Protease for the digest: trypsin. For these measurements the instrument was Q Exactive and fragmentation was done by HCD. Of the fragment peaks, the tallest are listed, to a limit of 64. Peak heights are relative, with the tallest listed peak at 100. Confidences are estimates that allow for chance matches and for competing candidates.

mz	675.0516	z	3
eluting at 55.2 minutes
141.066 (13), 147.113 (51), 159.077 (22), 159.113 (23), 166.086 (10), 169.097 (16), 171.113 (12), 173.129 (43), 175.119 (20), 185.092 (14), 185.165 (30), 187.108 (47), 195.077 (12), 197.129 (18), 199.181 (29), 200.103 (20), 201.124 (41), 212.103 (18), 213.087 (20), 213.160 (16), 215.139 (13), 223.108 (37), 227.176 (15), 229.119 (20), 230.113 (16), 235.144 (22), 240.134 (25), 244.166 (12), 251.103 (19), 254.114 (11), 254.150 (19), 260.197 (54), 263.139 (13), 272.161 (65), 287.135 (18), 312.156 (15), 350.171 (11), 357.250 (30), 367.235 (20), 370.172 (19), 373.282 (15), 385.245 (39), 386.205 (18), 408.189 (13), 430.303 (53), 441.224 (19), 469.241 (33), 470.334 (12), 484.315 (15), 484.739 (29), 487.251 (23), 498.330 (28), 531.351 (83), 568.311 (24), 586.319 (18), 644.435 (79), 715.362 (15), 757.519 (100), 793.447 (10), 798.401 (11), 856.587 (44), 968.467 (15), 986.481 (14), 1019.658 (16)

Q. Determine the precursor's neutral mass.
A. Computed: 2022.133 Da. Method: (m/z − 1.00728) × 3.

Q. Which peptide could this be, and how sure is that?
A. {"VSAQTVETTSYVLLTGLIK": 0.99}

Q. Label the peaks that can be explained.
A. 147.11 is y1, 260.20 is y2, 373.28 is y3, 430.30 is y4, 531.35 is y5, 644.44 is y6, 757.52 is y7, 856.59 is y8, 1019.66 is y9, 187.11 is b2, 386.21 is b4, 487.25 is b5, 586.32 is b6, 715.36 is b7, 169.10 is b2-18, 240.13 is b3-18, 469.24 is b5-18, 568.31 is b6-18, 798.40 is b8-18, 986.48 is b10-18, 159.11 is a2, 141.07 is int(SA-18), 159.08 is int(SA), 171.11 is int(GL), 173.13 is int(TV-28), 185.17 is int(VL-28), 197.13 is int(LT-18), 199.18 is int(LL-28), 200.10 is int(AQ), 201.12 is int(TV), 212.10 is int(QT-18), 213.16 is int(VL), 215.14 is int(LT), 223.11 is int(SY-28), 227.18 is int(LL), 229.12 is int(VE), 230.11 is int(QT), 235.14 is int(YV-28), 251.10 is int(SY), 254.15 is int(LTG-18), 263.14 is int(YV), 272.16 is int(LTG), 287.14 is int(SAQ), 350.17 is int(SYV), 385.25 is int(LLTG)

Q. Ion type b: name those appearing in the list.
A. b2, b4, b5, b6 and b7.

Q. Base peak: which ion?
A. mz=757.519; ion=y7; description=the last 7 residues (LLTGLIK), charge 1+

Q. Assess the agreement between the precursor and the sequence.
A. We calculate m/z 675.0489, so the error is +4.0 ppm.